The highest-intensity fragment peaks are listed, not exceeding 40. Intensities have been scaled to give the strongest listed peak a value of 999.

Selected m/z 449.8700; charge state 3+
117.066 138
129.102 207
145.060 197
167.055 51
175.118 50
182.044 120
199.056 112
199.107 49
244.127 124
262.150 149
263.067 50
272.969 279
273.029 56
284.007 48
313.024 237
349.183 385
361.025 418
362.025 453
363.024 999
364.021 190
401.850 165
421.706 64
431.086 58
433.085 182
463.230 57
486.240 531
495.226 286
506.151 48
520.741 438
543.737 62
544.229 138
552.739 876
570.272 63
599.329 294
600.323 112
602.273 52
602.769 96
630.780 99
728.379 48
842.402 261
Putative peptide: SGVDM[Oxidation]NELHSSR 99%
Elemental formula: C52H86N18O22S
Bonds covered: 10 of 11
Protein: Protein FAM171B (FAM171B, Q6P995)
Protein's organism: Homo sapiens
Observed mass: 1346.588 Da
Annotated peaks: 117.066 = a2 | 145.060 = b2 | 175.118 = y1 | 244.127 = b3 | 262.150 = y2 | 263.067 = int(DM[Oxidation]) | 349.183 = y3 | 401.850 = y10^3+ | 421.706 = y7^2+ | 463.230 = y8-64^2+ | 486.240 = y4 | 495.226 = y8^2+ | 506.151 = int(DM[Oxidation]NE) | 520.741 = y9-64^2+ | 544.229 = y9-17^2+ | 552.739 = y9^2+ | 570.272 = y10-64^2+ | 599.329 = y5 | 602.273 = y10^2+ | 630.780 = y11^2+ | 842.402 = y7

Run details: Taxonomy: Homo sapiens. Tandem mass spectra were obtained by HCD.